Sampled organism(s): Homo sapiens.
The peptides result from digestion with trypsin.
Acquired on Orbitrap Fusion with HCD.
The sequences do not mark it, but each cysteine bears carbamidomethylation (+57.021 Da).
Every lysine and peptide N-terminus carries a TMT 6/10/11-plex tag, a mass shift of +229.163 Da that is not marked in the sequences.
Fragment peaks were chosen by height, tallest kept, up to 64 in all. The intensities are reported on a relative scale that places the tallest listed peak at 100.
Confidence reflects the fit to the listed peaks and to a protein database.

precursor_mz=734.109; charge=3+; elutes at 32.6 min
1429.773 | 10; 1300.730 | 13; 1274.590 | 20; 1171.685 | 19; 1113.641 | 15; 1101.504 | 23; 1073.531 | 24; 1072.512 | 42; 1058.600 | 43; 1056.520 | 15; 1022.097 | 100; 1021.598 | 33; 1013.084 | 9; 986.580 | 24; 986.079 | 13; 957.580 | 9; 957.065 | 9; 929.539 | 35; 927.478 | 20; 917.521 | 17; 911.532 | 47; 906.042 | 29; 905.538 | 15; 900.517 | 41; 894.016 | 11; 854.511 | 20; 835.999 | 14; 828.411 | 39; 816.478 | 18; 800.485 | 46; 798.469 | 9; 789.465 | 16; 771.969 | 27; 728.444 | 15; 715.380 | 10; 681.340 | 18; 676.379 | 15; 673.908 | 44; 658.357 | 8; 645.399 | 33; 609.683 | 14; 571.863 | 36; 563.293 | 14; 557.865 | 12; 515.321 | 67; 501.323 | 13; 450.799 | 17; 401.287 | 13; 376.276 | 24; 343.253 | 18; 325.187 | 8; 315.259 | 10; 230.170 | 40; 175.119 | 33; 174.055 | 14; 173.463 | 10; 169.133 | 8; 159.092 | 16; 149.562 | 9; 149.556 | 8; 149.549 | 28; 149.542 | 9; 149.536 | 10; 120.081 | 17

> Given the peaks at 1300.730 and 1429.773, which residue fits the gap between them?
The observed gap, 129.043, agrees with the residue mass of glutamate (E), 129.043.

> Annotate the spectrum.
120.081 Imm-F, 175.119 y1, 230.170 intact tag, 315.259 a1, 325.187 internal PVQ, 343.253 b1, 401.287 y3, 450.799 b4^2+, 515.321 b5^2+, 571.863 b6^2+, 645.399 b7^2+, 673.908 b8^2+, 771.969 b10^2+, 835.999 b11^2+, 854.511 y7, 894.016 y13^2+, 900.517 b12^2+, 911.532 y8, 929.539 y14^2+, 957.065 b13^2+, 1058.600 y9, 1171.685 y10, 1300.730 y11, 1429.773 y12

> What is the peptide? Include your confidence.
IAKEEIFGPVQEILR (confidence 99%)